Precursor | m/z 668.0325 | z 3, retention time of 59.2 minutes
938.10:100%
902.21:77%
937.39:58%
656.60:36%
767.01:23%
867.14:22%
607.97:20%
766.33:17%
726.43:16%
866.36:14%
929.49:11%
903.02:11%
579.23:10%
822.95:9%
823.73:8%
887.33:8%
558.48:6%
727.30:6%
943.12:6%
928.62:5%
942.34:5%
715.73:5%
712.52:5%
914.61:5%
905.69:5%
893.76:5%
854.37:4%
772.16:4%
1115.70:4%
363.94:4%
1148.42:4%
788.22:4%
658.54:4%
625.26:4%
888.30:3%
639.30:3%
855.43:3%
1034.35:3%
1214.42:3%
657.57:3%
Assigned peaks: 902.21: y15++ | 937.39: y16++ | 607.97: y9++ | 766.33: y12++ | 726.43: y5+ | 866.36: y14++ | 579.23: y4+ | 822.95: y13++ | 887.33: b9+ | 558.48: y8++ | 727.30: y5+ M+1 | 715.73: y11++ | 712.52: b13++ | 914.61: b16++ | 854.37: y6+ | 1115.70: y8+ | 1148.42: b11+ | 788.22: b8+ | 888.30: b9+ M+1 | 855.43: y6+ M+1 | 1034.35: b10+ | 1214.42: y9+
ID: KAASITSEVFNKFFKER
Estimated probability: 0.99
Elemental formula: C92H144N24O26 | Bond coverage: 13 of 16 | Organism: Homo sapiens | Observed mass: 2001.076 Da | Order taken from the database: S7-E8, F14-E16

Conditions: Source species: Homo sapiens. Conditions of this sample: material: cultured cells; health: colorectal cancer; mixed cell lines: SW480 (non-metastatic) and SW620 (metastatic). The peptides result from digestion with trypsin. Which instrument? LTQ Orbitrap Velos. Fragments were measured at unit resolution, so match them within 0.5 m/z.